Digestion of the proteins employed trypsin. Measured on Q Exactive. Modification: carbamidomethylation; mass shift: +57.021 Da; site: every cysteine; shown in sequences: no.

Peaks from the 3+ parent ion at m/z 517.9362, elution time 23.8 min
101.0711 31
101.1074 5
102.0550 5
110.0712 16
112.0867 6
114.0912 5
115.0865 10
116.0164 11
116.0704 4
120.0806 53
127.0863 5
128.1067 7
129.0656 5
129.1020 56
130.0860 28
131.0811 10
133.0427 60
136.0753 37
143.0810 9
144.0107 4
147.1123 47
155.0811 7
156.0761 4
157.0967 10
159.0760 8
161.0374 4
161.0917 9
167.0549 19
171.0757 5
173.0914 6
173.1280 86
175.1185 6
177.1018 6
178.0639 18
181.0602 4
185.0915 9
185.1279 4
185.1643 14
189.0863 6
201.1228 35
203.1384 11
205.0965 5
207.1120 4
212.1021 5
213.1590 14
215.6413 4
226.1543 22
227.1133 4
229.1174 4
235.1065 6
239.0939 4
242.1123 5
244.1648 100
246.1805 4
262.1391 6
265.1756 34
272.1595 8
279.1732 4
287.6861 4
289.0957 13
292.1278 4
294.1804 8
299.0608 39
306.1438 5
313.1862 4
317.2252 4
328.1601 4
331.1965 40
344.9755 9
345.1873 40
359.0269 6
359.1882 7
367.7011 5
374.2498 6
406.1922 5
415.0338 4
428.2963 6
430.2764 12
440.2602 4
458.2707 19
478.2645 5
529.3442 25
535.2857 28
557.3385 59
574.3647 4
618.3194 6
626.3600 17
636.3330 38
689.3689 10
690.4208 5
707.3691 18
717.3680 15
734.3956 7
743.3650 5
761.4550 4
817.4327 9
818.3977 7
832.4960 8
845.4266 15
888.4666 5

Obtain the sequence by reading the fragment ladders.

The precursor's neutral mass is 1550.787 Da, given m/z 517.9362 and charge 3+.

y ladder, starting at 19.018 for water plus a proton, read from the C-terminus:
y1 147.1123: +128.0945 = K
y2 244.1648: +97.0525 = P
y3 331.1965: +87.0317 = S
y4 478.2645: +147.0680 = F
y5 535.2857: +57.0212 = G
y6 636.3330: +101.0473 = T
y7 707.3691: +71.0361 = A
Spacing between the final y ion and MH+: 844.42 = residues not identified by this step

b ladder (N-terminus first), start = proton (1.007):
b2 189.0863: +188.0790 = a gap that fits G + M, or S + T (order open)
b3 345.1873: +156.1010 = R
b4 458.2707: +113.0834 = L/I
b5 557.3385: +99.0678 = V
b6 717.3680: +160.0295 = C(+57.02)
b7 845.4266: +128.0586 = Q

Reading, N- to C-terminus: [gap 188.0790]RLVCQATGFSPK (unresolved stretches are given as masses). Any L could be I.

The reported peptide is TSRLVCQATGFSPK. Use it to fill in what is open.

188.0790 Da is TS, whose residues add up to 188.080.
Total: 1550.788 Da calculated, 1550.787 Da from the precursor.

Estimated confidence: near certain, 99%
Fragment ions: 101.07 Imm-Q, 101.11 Imm-K, 112.09 Imm-R-NH3, 120.08 Imm-F, 129.10 y1-H2O, 130.09 y1-NH3, 131.08 internal TG-CO, 133.04 Imm-C(cam), 147.11 y1, 155.08 internal AT-H2O, 157.10 y3-H2O²⁺, 159.08 internal TG, 161.09 a2, 171.08 b2-H2O, 173.09 internal AT, 177.10 internal GF-CO, 185.09 internal SP, 185.16 internal LV-CO, 189.09 b2, 205.10 internal GF, 207.11 internal FS-CO, 213.16 internal LV, 226.15 y2-H2O, 235.11 internal FS, 244.16 y2, 279.17 b5²⁺, 289.10 internal CQ, 292.13 internal GFS, 306.14 internal TGF, 313.19 y3-H2O, 328.16 b3-NH3, 331.20 y3, 345.19 b3, 359.19 b6²⁺, 430.28 a4, 440.26 b4-H2O, 458.27 b4, 478.26 y4, 529.34 a5, 535.29 y5, 557.34 b5, 618.32 y6-H2O, 636.33 y6, 689.37 a6, 707.37 y7, 717.37 b6, 817.43 a7, 818.40 y8-NH3, 845.43 b7